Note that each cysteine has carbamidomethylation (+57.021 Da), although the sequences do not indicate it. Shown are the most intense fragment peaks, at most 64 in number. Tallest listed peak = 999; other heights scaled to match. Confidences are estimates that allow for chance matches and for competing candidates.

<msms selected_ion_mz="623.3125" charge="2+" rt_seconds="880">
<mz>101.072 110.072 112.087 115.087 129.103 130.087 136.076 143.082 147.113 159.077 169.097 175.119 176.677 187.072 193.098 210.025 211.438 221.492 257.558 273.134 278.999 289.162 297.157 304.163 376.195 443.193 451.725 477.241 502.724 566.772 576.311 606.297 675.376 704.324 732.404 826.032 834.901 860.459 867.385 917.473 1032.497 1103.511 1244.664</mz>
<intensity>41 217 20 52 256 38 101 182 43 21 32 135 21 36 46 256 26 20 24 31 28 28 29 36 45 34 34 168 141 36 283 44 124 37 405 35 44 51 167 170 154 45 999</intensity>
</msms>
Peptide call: AAADGQGVVTSGGR
Match confidence: 99%
Next best: nothing close
Elemental formula: C49H84N18O20 | Calculated monoisotopic mass: 1244.6109 Da | Intensity explained: 36% | Bonds covered: 10 of 13 | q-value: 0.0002 | From protein: Phosphoribosylformylglycinamidine cyclo-ligase (ACA1_270360, L8H537) | Residues: 392-405
Labelled peaks: y1 +R = 175.119, y3 +GG = 289.162, y4 +S = 376.195, y5 +T = 477.241, y6 +V = 576.311, y7 +V = 675.376, y8 +G = 732.404, y9 +Q = 860.459, y10 +G = 917.473, b2 +AA = 143.082, a2 = 115.087, imm(Q) = 101.072, imm(R-NH3) = 112.087

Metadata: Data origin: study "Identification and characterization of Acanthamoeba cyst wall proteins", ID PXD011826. This sample is of Acanthamoeba castellanii str. Neff origin. Recorded for this sample: strain: Neff; material: purified mature cyst walls. The proteins were cleaved with trypsin.